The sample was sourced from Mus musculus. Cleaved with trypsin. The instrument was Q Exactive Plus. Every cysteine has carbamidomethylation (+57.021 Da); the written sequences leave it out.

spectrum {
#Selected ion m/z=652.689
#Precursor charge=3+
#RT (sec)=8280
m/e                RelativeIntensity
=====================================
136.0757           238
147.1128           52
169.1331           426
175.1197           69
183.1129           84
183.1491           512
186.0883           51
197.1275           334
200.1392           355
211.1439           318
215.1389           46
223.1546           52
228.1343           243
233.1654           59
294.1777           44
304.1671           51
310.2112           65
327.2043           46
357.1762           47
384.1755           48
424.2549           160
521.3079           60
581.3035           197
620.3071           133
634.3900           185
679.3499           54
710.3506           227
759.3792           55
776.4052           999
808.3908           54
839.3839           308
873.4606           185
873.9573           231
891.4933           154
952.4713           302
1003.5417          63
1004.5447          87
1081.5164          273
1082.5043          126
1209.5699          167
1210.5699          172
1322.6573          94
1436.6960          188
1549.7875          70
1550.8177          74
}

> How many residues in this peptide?
It has 16 residues.

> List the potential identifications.
1. LPPVLNLQELEEYRDK: confident

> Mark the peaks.
183.1491 = a2, 169.1331 = internal-PV-28, 200.1392 = internal-LN-28, 197.1275 = internal-PV, 211.1439 = b2, 839.3839 = y6, 952.4713 = y7, 1081.5164 = y8, 228.1343 = internal-LN, 136.0757 = immonium Y, 873.9573 = y14^2 M+1, 710.3506 = y5, 581.3035 = y4, 1436.6960 = y11, 634.3900 = b6, 873.4606 = y14^2, 1210.5699 = y9 M+1, 1209.5699 = y9, 424.2549 = internal-PVLN, 1322.6573 = y10, 1549.7875 = y12, 310.2112 = internal-PVL, 521.3079 = internal-PPVLN, 147.1128 = y1, 327.2043 = internal-VLN

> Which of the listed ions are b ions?
b2 and b6.

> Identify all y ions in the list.
y1, y4, y5, y6, y7, y8, y9, y10, y11, y12 and y14.